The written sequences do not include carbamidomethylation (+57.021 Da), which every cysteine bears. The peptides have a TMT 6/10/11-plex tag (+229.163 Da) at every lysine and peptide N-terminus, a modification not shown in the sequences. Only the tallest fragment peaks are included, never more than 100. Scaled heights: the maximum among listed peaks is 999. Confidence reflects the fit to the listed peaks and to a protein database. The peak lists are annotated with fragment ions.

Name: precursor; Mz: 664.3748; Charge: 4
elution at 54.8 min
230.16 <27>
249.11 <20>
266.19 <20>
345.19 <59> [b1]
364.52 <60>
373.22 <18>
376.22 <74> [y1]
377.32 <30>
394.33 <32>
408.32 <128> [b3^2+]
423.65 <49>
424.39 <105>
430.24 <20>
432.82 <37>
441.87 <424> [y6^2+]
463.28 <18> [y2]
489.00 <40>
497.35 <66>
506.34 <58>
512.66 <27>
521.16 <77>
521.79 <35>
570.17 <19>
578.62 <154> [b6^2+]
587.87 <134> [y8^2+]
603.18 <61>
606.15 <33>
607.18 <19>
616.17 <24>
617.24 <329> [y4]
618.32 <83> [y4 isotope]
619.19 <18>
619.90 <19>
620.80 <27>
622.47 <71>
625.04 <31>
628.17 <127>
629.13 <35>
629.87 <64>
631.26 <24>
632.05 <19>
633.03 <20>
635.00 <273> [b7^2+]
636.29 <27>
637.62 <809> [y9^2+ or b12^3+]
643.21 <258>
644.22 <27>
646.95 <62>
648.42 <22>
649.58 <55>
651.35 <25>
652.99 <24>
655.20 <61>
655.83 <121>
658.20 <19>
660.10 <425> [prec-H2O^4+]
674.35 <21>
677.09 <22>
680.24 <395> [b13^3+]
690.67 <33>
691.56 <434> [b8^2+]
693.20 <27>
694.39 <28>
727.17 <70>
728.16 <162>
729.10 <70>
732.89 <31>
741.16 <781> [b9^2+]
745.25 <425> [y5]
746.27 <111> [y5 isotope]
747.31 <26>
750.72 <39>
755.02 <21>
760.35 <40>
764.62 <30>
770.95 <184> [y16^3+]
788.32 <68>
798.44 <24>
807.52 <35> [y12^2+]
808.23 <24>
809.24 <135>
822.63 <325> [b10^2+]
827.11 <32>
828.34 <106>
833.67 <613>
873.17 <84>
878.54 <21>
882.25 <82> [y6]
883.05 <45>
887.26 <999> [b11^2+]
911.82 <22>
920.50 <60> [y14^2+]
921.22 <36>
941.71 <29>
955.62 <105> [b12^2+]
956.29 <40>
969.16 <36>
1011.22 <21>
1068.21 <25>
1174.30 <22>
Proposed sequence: DIKPENLLVYEHQD(-18.01)GSK, 80%; alternatively DIKPENLLVYEHQDGS(-18.01)K, 5%
Protein match: Serine/threonine-protein kinase DCLK1 (Dclk1, Q9JLM8)
Species: Mus musculus

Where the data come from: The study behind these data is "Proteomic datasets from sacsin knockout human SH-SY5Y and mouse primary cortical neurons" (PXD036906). Sample source (organism): Mus musculus. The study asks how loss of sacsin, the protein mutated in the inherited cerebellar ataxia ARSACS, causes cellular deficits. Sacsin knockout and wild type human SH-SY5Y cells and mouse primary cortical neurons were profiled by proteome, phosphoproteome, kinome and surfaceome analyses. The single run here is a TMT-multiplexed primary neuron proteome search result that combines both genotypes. The peptides result from digestion with trypsin. The fragments were produced by CID. Fragment masses are of low resolution, good to about 0.5 m/z.